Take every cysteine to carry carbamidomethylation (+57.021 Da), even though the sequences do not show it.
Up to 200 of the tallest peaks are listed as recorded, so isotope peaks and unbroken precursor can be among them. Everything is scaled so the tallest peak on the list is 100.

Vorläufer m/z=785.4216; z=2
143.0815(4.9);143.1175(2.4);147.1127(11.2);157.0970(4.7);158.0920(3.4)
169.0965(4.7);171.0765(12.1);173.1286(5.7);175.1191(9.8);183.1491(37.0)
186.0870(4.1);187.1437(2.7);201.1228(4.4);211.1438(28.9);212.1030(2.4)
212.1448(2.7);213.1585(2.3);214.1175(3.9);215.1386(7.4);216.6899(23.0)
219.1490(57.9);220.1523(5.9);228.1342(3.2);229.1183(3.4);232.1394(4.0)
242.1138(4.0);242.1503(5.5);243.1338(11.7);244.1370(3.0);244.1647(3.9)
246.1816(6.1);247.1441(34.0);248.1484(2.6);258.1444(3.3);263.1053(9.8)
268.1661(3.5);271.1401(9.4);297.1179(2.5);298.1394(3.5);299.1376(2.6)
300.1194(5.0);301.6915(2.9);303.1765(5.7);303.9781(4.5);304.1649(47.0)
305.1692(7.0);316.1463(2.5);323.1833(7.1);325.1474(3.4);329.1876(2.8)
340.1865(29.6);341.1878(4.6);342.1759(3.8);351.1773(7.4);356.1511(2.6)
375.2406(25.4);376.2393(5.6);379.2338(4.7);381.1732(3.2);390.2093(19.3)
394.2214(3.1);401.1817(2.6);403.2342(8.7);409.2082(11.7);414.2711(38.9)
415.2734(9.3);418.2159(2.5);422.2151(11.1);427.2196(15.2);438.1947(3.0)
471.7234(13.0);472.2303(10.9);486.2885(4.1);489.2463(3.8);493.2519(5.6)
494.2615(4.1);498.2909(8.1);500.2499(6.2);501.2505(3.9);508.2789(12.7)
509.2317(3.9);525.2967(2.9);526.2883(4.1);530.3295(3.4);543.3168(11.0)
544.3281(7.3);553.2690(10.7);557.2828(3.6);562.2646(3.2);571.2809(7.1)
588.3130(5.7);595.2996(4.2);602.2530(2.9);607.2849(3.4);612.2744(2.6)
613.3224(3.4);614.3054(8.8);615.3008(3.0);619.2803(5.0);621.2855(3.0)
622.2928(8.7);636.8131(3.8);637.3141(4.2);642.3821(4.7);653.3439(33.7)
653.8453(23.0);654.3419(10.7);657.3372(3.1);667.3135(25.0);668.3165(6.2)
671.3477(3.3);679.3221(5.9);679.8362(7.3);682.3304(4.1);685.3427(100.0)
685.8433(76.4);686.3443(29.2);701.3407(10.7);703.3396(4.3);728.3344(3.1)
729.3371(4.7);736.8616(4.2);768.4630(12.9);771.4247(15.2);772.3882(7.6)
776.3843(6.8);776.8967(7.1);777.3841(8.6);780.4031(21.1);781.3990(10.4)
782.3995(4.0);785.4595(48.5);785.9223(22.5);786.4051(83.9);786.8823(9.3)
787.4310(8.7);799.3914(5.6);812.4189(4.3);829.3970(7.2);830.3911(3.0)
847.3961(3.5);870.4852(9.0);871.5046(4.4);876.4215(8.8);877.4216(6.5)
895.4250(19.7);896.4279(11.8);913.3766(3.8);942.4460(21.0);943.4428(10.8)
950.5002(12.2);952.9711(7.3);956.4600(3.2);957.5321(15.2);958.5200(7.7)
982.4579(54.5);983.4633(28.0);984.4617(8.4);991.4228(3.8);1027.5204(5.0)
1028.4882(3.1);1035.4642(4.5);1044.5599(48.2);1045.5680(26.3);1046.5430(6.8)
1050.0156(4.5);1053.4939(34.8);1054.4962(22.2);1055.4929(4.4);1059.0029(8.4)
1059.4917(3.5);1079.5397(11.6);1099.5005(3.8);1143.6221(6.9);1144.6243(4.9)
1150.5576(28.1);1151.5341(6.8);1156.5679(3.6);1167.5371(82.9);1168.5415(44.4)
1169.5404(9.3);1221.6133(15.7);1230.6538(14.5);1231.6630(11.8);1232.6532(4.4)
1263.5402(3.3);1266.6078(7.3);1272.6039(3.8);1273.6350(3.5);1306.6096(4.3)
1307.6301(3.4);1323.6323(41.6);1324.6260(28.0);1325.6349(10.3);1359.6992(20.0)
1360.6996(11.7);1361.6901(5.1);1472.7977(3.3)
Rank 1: PLESVSSVEVEPAVK (confidence 0.99)
Modified residues: none
Chemical formula: C69H116N16O25
Bond coverage: 13 of 14
Organism: Bos taurus
Observed mass: 1568.829 Da
Order not fixed by the main ion series: P12-A13
Marked peaks:
y1	147.1127
y2	246.1816
y4	414.2711
y5	543.3168
y6	642.3821
y7	771.4247
y8	870.4852
y9	957.5321
y10	1044.5599
y11	1143.6221
y12	1230.6538
y13	1359.6992
y14	1472.7977
b2	211.1438
b3	340.1865
b4	427.2196
b5	526.2883
b6	613.3224
b10	1027.5204
b11	1156.5679
y5-H2O	525.2967
y13-H2O²⁺	671.3477
b4-H2O	409.2082
b5-H2O	508.2789
a2	183.1491
a5	498.2909
internal PAV	268.1661
internal EPA	298.1394
b2 iso1	212.1448
b3 iso1	341.1878
y4 iso1	415.2734
y10 iso1	1045.5680
y11 iso1	1144.6243
y12 iso1	1231.6630
y13 iso1	1360.6996

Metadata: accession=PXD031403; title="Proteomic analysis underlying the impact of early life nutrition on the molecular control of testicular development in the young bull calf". Source species: Bos taurus. Experimental condition: material: testes parenchyma. Digestion: trypsin. Acquired on Q Exactive with HCD.